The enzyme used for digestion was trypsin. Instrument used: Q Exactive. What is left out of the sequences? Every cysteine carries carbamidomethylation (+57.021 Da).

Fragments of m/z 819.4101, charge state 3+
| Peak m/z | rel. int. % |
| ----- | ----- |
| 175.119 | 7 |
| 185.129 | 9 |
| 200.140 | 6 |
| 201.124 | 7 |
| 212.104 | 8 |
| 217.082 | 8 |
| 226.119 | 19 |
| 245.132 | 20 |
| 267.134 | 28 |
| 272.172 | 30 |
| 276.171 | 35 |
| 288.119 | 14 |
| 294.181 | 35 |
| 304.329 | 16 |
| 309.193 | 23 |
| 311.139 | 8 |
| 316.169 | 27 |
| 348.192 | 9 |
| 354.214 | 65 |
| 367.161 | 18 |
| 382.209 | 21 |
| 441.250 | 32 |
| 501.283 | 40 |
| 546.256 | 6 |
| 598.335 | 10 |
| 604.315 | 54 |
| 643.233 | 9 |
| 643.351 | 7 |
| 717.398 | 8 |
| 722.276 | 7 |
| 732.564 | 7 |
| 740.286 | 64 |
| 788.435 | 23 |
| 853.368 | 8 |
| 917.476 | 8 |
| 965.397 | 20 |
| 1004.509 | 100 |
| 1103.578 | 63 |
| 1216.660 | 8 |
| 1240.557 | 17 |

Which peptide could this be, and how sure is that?
FKGPAPPGDGSNDIVSEALYFFK
P(correct): 0.99

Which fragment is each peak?
1004.509 = y8; 354.214 = int(KGPA); 1103.578 = y9; 604.315 = y4; 501.283 = b5; 294.181 = y2; 276.171 = b2; 441.250 = y3; 316.169 = b3-NH3; 788.435 = y6; 226.119 = int(GPA); 367.161 = int(PPGD); 1240.557 = b13; 288.119 = int(SEA); 598.335 = b6; 348.192 = int(ALY); 185.129 = int(AL); 217.082 = int(SE); 717.398 = y5; 917.476 = y7; 1216.660 = y10; 311.139 = int(YF)